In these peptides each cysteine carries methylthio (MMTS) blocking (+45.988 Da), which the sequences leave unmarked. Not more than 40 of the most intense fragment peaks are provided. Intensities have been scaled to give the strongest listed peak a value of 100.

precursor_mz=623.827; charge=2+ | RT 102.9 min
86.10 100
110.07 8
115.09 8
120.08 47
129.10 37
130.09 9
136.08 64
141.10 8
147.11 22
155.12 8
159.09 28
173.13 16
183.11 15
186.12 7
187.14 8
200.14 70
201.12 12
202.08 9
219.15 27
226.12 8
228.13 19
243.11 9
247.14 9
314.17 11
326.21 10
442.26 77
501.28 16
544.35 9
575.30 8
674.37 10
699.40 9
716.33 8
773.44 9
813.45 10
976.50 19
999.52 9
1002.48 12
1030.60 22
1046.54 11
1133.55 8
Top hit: LSGSEVVDELAK (0.99)
PTMs: none
Formula: C53H91N13O21
Calculated mass: 1245.6452 Da
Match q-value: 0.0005
From protein: CWF19-like protein DRN1 (DRN1, P53255)
Observed mass: 1245.639 Da
Residues whose order the peaks leave open: G3-E5, D8-A11
Interpreted peaks: y1 +K = 147.11, y5 = 575.30, y6 +V = 674.37, y7 +V = 773.44, y10 +GSE = 1046.54, y11 +S = 1133.55, b2 +LS = 201.12, y1-H2O = 129.10, y1-NH3 = 130.09, y2-H2O = 200.14, y4-H2O = 442.26, b2-H2O = 183.11, a2 = 173.13, VVD internal = 314.17, imm(L/I) = 86.10

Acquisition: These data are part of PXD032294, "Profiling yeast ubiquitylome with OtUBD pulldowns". Derived from Saccharomyces cerevisiae. Sample conditions: material: whole cell lysate, affinity pulldown eluate; medium: YPD; time: mid-exponential phase. The sample was digested using trypsin. Which instrument? Q Exactive.